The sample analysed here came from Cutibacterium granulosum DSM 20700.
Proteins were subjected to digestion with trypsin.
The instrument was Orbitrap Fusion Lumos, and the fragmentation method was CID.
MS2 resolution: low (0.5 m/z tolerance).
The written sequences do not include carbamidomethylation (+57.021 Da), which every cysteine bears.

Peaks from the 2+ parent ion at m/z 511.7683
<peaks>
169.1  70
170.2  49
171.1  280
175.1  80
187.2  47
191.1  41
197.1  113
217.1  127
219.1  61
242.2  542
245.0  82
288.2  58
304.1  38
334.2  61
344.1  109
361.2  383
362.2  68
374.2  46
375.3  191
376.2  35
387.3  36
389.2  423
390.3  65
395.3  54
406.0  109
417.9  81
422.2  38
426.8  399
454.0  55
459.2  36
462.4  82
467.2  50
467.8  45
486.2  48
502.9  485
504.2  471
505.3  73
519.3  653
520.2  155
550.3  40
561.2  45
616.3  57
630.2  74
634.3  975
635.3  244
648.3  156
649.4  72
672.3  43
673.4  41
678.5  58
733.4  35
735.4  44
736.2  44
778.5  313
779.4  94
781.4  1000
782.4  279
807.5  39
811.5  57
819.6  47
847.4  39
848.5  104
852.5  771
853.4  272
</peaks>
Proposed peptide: GLAFDGSSIR, firm
Mods: none
Mass error: +2.7 ppm
Bond coverage: 8 of 9
Protein's organism: Cutibacterium granulosum
Order not fixed by the main ion series: G1-L2
Annotated peaks: [(175.1, "y1"), (288.2, "y2"), (375.3, "y3"), (462.4, "y4"), (519.3, "y5"), (634.3, "y6"), (781.4, "y7"), (852.5, "y8"), (426.8, "y8^2"), (171.1, "b2"), (242.2, "b3"), (389.2, "b4"), (504.2, "b5"), (648.3, "b7"), (735.4, "b8"), (848.5, "b9"), (616.3, "y6-18"), (417.9, "y8-18^2"), (486.2, "b5-18"), (361.2, "a4"), (502.9, "precursor-18^2"), (376.2, "y3 isotope"), (390.3, "b4 isotope"), (505.3, "b5 isotope"), (520.2, "y5 isotope"), (635.3, "y6 isotope"), (649.4, "b7 isotope"), (782.4, "y7 isotope"), (853.4, "y8 isotope")]